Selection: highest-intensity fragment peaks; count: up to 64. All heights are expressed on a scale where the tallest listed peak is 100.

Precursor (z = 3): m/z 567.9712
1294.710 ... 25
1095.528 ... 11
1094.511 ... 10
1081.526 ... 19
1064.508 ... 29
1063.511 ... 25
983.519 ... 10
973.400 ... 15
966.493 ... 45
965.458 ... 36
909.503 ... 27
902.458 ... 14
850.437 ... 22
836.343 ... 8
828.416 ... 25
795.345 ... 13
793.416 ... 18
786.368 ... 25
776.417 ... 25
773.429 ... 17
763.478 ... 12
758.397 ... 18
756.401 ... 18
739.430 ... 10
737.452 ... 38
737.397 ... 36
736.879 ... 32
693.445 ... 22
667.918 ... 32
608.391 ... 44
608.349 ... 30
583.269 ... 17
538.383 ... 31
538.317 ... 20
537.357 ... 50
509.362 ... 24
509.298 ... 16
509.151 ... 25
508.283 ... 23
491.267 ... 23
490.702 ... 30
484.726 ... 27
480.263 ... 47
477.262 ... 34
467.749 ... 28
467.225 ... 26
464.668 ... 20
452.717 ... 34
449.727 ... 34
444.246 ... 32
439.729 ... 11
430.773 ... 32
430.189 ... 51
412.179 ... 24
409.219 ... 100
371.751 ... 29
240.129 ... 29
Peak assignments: [(409.22, "y3 +FSR"), (508.28, "y4 +V"), (793.42, "y7 +GDI"), (850.44, "y8 +G"), (965.46, "y9 +D"), (1094.51, "y10 +Q[Deamidated]"), (583.27, "y11^2 +A"), (537.36, "b5"), (608.39, "b6 +A"), (966.49, "b10"), (1081.53, "b11 +D"), (491.27, "y4-17"), (1063.51, "b11-18"), (1064.51, "b11-17")]
Likeliest peptide: IRPAVAQ[Deamidated]DGGDIVFSR, strong or IRPAVAQDGGDIVFSR isolated at M+1, very weak
Deamidation and a 13C precursor both add about 1 Da.
Mods: deamidation on Q7
Monoisotopic mass: 1700.8846 Da
Matched intensity: 30%
Bonds covered: 9 of 15
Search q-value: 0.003
Order not shown by the fragments: I1-V5, F14-R16

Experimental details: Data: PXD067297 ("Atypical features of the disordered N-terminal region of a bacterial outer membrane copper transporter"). Organism: Caulobacter vibrioides NA1000. Experimental condition: strain: NA1000; medium: PYE. The digest was prepared with trypsin. Acquisition was done on timsTOF Pro.